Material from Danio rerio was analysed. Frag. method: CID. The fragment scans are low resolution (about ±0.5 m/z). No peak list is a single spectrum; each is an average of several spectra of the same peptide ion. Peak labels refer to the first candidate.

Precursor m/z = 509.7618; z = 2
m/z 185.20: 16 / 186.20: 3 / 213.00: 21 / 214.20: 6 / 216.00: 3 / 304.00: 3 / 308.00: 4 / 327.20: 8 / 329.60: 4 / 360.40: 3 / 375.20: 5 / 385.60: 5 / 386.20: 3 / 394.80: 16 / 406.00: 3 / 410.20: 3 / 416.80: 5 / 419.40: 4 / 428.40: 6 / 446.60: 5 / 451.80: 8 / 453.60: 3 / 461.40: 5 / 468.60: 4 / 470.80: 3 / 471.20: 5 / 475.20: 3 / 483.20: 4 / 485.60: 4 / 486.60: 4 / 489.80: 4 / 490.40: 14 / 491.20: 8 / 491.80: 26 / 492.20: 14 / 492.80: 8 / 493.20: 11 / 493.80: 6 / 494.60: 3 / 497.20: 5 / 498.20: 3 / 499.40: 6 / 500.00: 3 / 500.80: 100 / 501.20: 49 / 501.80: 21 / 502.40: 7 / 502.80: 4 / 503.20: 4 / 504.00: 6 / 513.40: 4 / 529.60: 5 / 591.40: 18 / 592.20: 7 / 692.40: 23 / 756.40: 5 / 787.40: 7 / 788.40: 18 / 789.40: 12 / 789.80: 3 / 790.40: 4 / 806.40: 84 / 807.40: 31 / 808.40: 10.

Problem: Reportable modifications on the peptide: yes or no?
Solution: No reportable modification.

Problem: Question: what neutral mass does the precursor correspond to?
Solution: The neutral mass is 1017.509 Da, from (m/z − 1.00728) × 2.

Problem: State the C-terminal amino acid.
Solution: R (arginine).

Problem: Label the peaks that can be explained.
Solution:
375.20 → y3
490.40 → y4
591.40 → y5
692.40 → y6
806.40 → y7
213.00 → b2
327.20 → b3
428.40 → b4
788.40 → y7-H2O
394.80 → y7-H2O++
410.20 → b4-H2O
185.20 → a2
500.80 → precursor-H2O++
807.40 → y7 M+1

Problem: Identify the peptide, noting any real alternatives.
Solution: {"VINTTDAER": "confident, 99%"}